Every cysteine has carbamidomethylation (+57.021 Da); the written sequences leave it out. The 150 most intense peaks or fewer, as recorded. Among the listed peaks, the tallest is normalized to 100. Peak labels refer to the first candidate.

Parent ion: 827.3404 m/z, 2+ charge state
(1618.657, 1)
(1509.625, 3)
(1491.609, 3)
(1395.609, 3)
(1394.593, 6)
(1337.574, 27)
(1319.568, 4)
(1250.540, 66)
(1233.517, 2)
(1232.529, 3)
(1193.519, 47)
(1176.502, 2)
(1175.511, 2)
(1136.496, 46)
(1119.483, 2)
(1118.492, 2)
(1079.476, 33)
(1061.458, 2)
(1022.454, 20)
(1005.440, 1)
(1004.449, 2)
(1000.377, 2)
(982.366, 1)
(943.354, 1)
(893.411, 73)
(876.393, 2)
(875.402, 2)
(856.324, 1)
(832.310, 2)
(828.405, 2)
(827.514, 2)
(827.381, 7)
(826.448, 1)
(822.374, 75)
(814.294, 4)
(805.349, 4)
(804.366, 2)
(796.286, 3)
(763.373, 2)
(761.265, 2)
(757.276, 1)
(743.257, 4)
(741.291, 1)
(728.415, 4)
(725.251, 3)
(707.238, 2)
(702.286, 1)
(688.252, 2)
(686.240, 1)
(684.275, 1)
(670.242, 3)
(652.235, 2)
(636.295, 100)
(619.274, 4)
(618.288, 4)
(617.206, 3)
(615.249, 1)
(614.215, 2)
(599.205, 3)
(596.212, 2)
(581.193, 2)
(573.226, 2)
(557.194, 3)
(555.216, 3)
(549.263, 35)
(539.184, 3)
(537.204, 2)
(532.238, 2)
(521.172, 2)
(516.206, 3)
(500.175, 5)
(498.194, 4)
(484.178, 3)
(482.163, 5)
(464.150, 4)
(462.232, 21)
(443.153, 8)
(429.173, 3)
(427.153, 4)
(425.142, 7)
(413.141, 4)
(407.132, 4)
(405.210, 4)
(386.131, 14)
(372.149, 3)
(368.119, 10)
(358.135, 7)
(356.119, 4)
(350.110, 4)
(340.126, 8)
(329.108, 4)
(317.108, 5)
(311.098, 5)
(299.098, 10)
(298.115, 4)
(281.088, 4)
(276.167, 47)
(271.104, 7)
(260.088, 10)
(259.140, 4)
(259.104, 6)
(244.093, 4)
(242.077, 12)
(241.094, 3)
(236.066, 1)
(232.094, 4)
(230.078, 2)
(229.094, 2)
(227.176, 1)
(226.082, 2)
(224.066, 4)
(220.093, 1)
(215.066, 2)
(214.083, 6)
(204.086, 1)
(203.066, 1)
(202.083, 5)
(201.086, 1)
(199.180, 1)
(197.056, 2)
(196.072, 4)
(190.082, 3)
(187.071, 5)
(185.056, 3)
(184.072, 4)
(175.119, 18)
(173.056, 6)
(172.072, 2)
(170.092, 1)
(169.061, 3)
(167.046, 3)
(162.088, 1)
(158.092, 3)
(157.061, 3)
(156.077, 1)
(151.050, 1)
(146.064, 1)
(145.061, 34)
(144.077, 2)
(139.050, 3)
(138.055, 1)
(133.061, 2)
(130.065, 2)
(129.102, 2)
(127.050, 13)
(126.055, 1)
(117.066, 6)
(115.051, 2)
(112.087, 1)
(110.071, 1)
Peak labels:
* 112.09 = immonium R-NH3
* 115.05 = int GG
* 117.07 = a(2)
* 127.05 = b(2)-H2O
* 145.06 = b(2)
* 146.06 = b(2) 13C
* 158.09 = y(1)-NH3
* 169.06 = int GE-H2O
* 172.07 = int GGG
* 173.06 = int N(deam)G
* 175.12 = y(1)
* 184.07 = int GSG-H2O
* 185.06 = int SN(deam)-H2O
* 187.07 = int GE
* 201.09 = int EA
* 202.08 = int GSG
* 203.07 = int SN(deam)
* 226.08 = int GGE-H2O
* 229.09 = int GGGG
* 232.09 = a(3)
* 242.08 = b(3)-H2O
* 244.09 = int GGE
* 259.10 = int GSGG
* 259.14 = y(2)-NH3
* 260.09 = b(3)
* 276.17 = y(2)
* 299.10 = b(4)-H2O
* 317.11 = b(4)
* 386.13 = b(5)-H2O
* 405.21 = y(3)
* 443.15 = b(6)-H2O
* 462.23 = y(4)
* 500.18 = b(7)-H2O
* 532.24 = y(5)-NH3
* 549.26 = y(5)
* 557.19 = b(8)-H2O
* 614.22 = b(9)-H2O
* 618.29 = y(6)-H2O
* 619.27 = y(6)-NH3
* 636.30 = y(6)
* 743.26 = b(10)-H2O
* 761.27 = b(10)
* 804.37 = y(7)-H2O
* 805.35 = y(7)-NH3
* 814.29 = b(11)-H2O
* 822.37 = y(7)
* 832.31 = b(11)
* 875.40 = y(8)-H2O
* 876.39 = y(8)-NH3
* 893.41 = y(8)
* 1000.38 = b(12)-H2O
* 1004.45 = y(9)-H2O
* 1022.45 = y(9)
* 1061.46 = y(10)-H2O
* 1079.48 = y(10)
* 1118.49 = y(11)-H2O
* 1136.50 = y(11)
* 1175.51 = y(12)-H2O
* 1193.52 = y(12)
* 1232.53 = y(13)-H2O
* 1233.52 = y(13)-NH3
* 1250.54 = y(13)
* 1319.57 = y(14)-H2O
* 1337.57 = y(14)
* 1394.59 = y(15)
* 1491.61 = y(16)-H2O
* 1509.63 = y(16)
Candidate sequences:
#1 GSN(deam)GSGGGGEAWSSGETR, probability 99%
Modifications: deamidation on N3 | Bonds covered: 16 of 17 | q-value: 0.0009 | Neutral mass: 1652.666 Da | Residues the ladder does not order: G1-S2

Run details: Species listed for the study: Spodoptera frugiperda and Trichoplusia ni. Sample conditions: strain: Sf21; material: cells; extract: tryptic peptides, high pH reversed-phase prefractionated; method: MaxQuant Andromeda peak list, HCD FTMS. Proteins were digested with trypsin. Where isotope peaks gave a fragment's charge, it was converted to its singly charged m/z.